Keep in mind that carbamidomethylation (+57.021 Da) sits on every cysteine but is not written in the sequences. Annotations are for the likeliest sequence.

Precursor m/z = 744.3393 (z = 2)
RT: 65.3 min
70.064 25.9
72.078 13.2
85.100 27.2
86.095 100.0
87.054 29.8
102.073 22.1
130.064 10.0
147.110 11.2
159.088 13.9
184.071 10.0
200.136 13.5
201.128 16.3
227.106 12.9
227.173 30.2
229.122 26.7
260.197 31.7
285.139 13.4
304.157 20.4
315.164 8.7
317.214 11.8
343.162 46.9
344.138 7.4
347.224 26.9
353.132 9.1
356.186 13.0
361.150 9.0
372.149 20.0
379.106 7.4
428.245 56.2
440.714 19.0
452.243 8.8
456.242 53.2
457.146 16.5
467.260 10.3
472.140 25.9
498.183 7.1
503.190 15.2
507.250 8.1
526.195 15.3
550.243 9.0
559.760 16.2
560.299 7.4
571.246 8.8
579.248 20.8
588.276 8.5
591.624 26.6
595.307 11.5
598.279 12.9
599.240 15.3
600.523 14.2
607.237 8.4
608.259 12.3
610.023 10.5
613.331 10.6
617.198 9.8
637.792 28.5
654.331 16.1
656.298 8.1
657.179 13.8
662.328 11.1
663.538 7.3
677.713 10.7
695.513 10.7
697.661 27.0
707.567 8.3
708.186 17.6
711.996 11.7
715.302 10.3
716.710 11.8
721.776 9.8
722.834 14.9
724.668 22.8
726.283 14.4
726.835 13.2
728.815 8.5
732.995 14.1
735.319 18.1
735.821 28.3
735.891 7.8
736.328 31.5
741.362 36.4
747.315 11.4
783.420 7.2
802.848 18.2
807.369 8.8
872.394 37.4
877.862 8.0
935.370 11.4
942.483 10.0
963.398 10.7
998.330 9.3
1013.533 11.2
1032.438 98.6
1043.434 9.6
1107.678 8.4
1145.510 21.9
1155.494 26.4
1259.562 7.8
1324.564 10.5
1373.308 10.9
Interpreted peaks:
147.11 y1
260.20 y2
347.22 y3
507.25 y4
654.33 y5
741.36 y6
872.39 y7
1032.44 y8
1145.51 y9
1259.56 y10
229.12 b2
343.16 b3
456.24 b4
747.32 b6
599.24 b5-NH3
963.40 b8-H2O
315.16 a3
735.32 precursor-H2O++
735.82 precursor-NH3++
503.19 int(DNLC)
86.10 imm L/I
87.05 imm N
736.33 precursor-NH3++ isotope
Suggested sequence: LDNLCMSFCSLK
Confidence in the match: very high
PTMs: only the fixed ones
Theoretical neutral mass: 1486.6618 Da
Backbone bonds with an ion: 10 of 11
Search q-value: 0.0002
From protein: Aspartyl aminopeptidase (L484_002684, W9S8L4)
Location: 294-305
Residues the ladder does not order: L1-D2

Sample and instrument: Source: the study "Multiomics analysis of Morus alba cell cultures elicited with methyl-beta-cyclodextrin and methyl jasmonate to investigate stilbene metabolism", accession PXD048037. Organism of origin: Morus alba. Recorded for this sample: material: suspension culture cells; extract: total protein, phenol extraction, tryptic digest; time: 48 h. The protease here was trypsin. The measurements used 6550 iFunnel Q-TOF LC/MS as the mass spectrometer and CID for fragmentation.